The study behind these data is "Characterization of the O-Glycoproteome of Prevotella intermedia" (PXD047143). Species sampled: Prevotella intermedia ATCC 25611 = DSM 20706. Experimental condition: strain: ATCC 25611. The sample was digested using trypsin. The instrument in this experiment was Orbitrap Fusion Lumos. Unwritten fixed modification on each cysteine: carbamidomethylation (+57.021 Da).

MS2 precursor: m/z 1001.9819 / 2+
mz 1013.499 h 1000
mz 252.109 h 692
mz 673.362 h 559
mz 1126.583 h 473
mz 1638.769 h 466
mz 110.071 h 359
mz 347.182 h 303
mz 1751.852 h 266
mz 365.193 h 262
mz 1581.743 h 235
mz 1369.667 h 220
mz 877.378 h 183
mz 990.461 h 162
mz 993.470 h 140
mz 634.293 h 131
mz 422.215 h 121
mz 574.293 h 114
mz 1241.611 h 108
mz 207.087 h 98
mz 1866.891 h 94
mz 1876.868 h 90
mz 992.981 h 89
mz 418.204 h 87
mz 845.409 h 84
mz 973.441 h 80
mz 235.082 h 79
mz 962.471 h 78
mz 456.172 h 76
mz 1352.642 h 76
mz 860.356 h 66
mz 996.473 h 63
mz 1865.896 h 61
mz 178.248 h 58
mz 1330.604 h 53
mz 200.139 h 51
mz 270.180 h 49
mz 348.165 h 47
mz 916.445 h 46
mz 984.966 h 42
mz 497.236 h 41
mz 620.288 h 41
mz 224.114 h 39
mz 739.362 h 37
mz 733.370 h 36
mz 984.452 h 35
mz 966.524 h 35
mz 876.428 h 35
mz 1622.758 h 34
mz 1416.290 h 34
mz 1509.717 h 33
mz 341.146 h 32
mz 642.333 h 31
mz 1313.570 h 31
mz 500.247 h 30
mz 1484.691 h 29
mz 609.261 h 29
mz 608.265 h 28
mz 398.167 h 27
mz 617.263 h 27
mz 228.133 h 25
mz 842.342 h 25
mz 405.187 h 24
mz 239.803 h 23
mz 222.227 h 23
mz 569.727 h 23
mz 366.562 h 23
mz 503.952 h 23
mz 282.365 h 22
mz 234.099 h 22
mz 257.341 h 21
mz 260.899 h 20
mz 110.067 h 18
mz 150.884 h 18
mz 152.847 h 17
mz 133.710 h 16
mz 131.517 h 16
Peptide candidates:
* HNIGPDQDIPAGDVGVGGRE [secure]
Calculated mass: 2001.9504 Da
Precursor error: -0.6 ppm
Backbone bonds with an ion: 14 of 19
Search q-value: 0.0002
Measured neutral mass: 2001.949 Da
Specificity: one end was not made by the enzyme
Ions assigned:
* 110.071 = imm H
* 200.139 = int(NI-CO)
* 224.114 = a2
* 228.133 = int(NI)
* 234.099 = b2-H2O
* 235.082 = b2-NH3
* 252.109 = b2
* 341.146 = int(PDQ)
* 347.182 = b3-H2O
* 348.165 = b3-NH3
* 365.193 = b3
* 398.167 = int(GPDQ)
* 405.187 = b4-NH3
* 418.204 = y4
* 422.215 = b4
* 456.172 = int(PDQD)
* 497.236 = int(PAGDVG)
* 500.247 = y5-NH3
* 574.293 = y6
* 617.263 = b6-NH3
* 634.293 = b6
* 673.362 = y7
* 845.409 = y9
* 860.356 = b8-NH3
* 876.428 = y18^2
* 877.378 = b8
* 916.445 = y10
* 962.471 = a9
* 973.441 = b9-NH3
* 990.461 = b9
* 992.981 = precursor-H2O^2
* 993.470 = precursor-NH3^2
* 996.473 = y11-NH3
* 1013.499 = y11
* 1126.583 = y12
* 1241.611 = y13
* 1313.570 = b13-NH3
* 1330.604 = b13
* 1352.642 = y14-NH3
* 1369.667 = y14
* 1484.691 = y15
* 1581.743 = y16
* 1638.769 = y17
* 1751.852 = y18
* 1865.896 = y19
* 1866.891 = y19 iso1